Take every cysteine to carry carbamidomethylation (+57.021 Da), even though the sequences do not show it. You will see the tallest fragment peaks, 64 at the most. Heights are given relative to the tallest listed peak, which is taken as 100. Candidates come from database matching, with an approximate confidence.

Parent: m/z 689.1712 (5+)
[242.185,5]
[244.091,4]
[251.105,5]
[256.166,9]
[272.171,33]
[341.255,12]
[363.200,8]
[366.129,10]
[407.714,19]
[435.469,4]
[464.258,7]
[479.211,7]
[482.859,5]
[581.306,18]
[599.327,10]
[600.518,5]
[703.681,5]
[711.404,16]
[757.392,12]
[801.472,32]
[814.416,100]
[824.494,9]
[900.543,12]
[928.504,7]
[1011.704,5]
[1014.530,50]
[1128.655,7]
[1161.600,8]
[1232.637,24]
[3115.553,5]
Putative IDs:
- IKVPSGEITADQIEKIASLSEAFSIGSAHVSTR | 0.90
Theoretical neutral mass: 3440.8151 Da; Precursor mass error: +1.3 ppm; Bond coverage: 12 of 32; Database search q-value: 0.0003; From protein: Putative ferredoxin-dependent sulfite reductase (sir, A0A060HMR1); Location: 78-110; Taxon: Nitrososphaera viennensis; Precursor neutral mass: 3440.820 Da
Fragment ions: b2 at 242.185, int(DQ) at 244.091, b3 at 341.255, y3 at 363.200, y8^2 at 407.714, y9^2 at 464.258, y11^2 at 581.306, y5 at 599.327, b7 at 711.404, y7 at 757.392, y8 at 814.416, b8 at 824.494, y10 at 1014.530, y11 at 1161.600, y12 at 1232.637

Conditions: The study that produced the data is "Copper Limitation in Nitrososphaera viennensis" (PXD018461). The material is from Nitrososphaera viennensis EN76. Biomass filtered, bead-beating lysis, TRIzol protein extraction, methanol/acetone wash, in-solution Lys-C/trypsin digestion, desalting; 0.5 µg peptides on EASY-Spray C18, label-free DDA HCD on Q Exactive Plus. Experimental condition: strain: EN76; material: cells; treatment: copper limitation (TETA chelator); time: 13 days; extract: TRIzol protein extract. For digestion, trypsin was used. Run on Q Exactive Plus. Fragment m/z values are singly charged equivalents where a charge could be assigned, and as recorded otherwise.